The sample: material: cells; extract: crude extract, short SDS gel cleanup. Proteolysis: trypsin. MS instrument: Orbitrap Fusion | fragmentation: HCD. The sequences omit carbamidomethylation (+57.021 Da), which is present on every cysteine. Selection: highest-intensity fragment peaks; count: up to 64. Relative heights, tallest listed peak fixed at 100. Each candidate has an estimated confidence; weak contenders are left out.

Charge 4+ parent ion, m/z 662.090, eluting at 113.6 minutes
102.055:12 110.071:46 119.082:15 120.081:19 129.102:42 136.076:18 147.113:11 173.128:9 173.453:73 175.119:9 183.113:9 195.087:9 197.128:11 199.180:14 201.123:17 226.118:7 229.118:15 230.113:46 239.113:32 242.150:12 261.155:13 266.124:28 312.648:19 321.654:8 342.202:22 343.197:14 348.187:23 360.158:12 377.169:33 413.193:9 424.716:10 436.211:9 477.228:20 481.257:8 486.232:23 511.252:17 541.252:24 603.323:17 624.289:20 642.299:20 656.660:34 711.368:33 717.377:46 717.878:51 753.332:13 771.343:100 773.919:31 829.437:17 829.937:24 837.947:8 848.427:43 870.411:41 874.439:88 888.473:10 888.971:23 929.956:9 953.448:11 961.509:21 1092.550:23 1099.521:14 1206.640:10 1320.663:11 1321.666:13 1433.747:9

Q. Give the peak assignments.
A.
ion	m/z
imm(E)	102.055
imm(H)	110.071
imm(F)	120.081
y(1)-H2O	129.102
imm(Y)	136.076
y(1)	147.113
int VT-CO	173.128
int VT-H2O	183.113
int VT	201.123
int EV	229.118
int QT	230.113
int QL	242.150
y(2)	261.155
b(2)	266.124
b(5)-H2O(2+)	312.648
b(5)(2+)	321.654
int LLD	342.202
int TQL	343.197
y(3)	348.187
int DLM	360.158
b(6)-H2O(2+)	377.169
b(3)	413.193
y(7)(2+)	424.716
b(8)-H2O(2+)	477.228
y(8)(2+)	481.257
b(8)(2+)	486.232
y(4)	511.252
b(4)	541.252
y(10)(2+)	603.323
b(5)-H2O	624.289
b(5)	642.299
y(6)	711.368
y(12)(2+)	717.377
y(12)(2+) isotope	717.878
b(6)-H2O	753.332
b(6)	771.343
y(13)(2+)	773.919
y(14)-NH3(2+)	829.437
y(14)-NH3(2+) isotope	829.937
y(14)(2+)	837.947
y(7)	848.427
b(7)	870.411
y(15)(2+)	888.473
b(8)-H2O	953.448
y(8)	961.509
y(9)	1092.550
b(9)	1099.521
y(11)	1320.663
y(11) isotope	1321.666
y(12)	1433.747

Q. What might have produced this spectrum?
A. HQFQTEVTQLLDLMIHSLYSNK
Confidence in the match: 99%

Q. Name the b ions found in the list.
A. b2, b3, b4, b5, b6, b7, b8 and b9.

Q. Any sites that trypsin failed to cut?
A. None were missed.

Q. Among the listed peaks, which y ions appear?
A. y1, y2, y3, y4, y6, y7, y8, y9, y10, y11, y12, y13, y14 and y15.